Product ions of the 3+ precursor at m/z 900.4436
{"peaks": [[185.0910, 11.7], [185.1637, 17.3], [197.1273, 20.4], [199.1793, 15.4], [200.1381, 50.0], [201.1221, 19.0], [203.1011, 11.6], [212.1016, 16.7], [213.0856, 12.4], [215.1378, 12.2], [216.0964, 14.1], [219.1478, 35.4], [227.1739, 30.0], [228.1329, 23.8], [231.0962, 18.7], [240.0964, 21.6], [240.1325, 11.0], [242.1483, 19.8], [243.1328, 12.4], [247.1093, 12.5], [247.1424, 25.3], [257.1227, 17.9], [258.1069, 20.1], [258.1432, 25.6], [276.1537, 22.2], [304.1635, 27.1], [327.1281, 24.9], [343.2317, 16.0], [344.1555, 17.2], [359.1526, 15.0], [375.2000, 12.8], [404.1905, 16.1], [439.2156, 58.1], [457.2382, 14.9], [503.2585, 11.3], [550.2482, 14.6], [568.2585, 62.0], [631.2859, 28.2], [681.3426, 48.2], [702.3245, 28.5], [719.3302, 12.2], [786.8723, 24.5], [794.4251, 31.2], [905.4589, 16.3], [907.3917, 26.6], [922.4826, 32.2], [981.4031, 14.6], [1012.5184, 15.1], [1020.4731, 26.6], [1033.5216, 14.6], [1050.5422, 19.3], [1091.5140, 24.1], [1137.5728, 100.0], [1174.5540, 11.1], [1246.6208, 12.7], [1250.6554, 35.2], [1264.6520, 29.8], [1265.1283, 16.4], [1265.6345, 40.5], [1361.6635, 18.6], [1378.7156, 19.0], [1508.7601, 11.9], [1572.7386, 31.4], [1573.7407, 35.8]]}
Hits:
* VFGAQSEMGLATEQLSQQLLEYEK (confidence 99%)
Molecular formula: C118H187N29O41S | Calculated monoisotopic mass: 2698.3160 Da | Precursor mass error: -2.6 ppm | Protein match: DCC-interacting protein 13-beta (APPL2, A0A671YMC7) | Organism: Sparus aurata | Stretches of unproven order: V1-F2, S6-E7, M8-G9, T12-E13, E23-K24
Identified fragments: 1137.5728: y9; 568.2585: y4; 439.2156: y3; 681.3426: y5; 219.1478: a2; 1250.6554: y10; 922.4826: y7; 794.4251: y6; 227.1739: internal LL; 304.1635: b3; 907.3917: b9; 1020.4731: b10; 258.1432: y2-H2O; 247.1424: b2; 1091.5140: b11; 276.1537: y2; 240.0964: internal EQ-H2O; 258.1069: internal EQ; 242.1483: internal QL; 1050.5422: y8; 201.1221: internal LS; 1378.7156: y11; 231.0962: internal TE; 257.1227: internal QQ; 344.1555: internal SQQ; 905.4589: y7-NH3; 404.1905: internal FGAQ; 199.1793: internal LL-CO; 359.1526: internal TEQ; 457.2382: internal QLSQ; 1033.5216: y8-NH3; 550.2482: y4-H2O; 216.0964: internal QS; 375.2000: b4; 213.0856: internal TE-H2O; 243.1328: internal LE; 215.1378: internal LE-CO; 719.3302: b7; 203.1011: internal TE-CO; 503.2585: b5; 1174.5540: b12-H2O

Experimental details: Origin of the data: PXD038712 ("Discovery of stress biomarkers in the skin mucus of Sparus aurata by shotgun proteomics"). Sample origin: Sparus aurata. The sample: material: skin mucus; treatment: hypoxia. Proteins were cut into peptides with trypsin. Tandem mass spectra were obtained on Q Exactive.